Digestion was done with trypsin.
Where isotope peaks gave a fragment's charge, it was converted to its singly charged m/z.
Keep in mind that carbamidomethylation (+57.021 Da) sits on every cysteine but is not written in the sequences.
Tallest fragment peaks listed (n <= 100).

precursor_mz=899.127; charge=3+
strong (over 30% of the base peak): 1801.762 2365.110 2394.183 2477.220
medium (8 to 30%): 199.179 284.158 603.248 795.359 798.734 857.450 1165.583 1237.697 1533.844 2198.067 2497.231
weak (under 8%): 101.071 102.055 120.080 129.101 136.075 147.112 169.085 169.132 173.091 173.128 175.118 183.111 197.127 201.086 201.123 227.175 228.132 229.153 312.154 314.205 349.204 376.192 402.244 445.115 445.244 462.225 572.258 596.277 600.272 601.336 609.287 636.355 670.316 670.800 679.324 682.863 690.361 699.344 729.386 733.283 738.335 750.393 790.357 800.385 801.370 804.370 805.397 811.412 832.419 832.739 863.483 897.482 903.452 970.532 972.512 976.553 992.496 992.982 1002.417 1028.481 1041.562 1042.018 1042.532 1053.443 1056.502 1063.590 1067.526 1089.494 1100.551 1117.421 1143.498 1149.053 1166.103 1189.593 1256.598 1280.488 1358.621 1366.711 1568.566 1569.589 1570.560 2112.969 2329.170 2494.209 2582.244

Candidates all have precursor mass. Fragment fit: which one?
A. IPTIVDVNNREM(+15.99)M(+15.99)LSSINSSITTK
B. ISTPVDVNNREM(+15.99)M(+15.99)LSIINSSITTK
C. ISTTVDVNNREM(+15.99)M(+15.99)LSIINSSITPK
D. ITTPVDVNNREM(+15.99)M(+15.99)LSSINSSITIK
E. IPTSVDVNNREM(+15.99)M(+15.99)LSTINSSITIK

Answer B: ISTPVDVNNREM(+15.99)M(+15.99)LSIINSSITTK.

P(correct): 99%
Explained peaks: [(147.112, "y1"), (349.204, "y3"), (636.355, "y6"), (750.393, "y7"), (863.483, "y8"), (976.553, "y9"), (1063.590, "y10"), (800.385, "y14++"), (992.496, "y17++"), (1042.018, "y18++"), (2198.067, "y19"), (1149.053, "y20++"), (2394.183, "y21"), (798.734, "y21+++"), (832.419, "y22+++"), (2582.244, "y23"), (201.123, "b2"), (129.101, "y1-H2O"), (2477.220, "y22-H2O"), (183.111, "b2-H2O"), (284.158, "b3-H2O"), (2329.170, "b21-H2O"), (1165.583, "b21-NH3++"), (173.128, "a2"), (312.154, "int PVD"), (314.205, "int LSI"), (102.055, "E immonium")]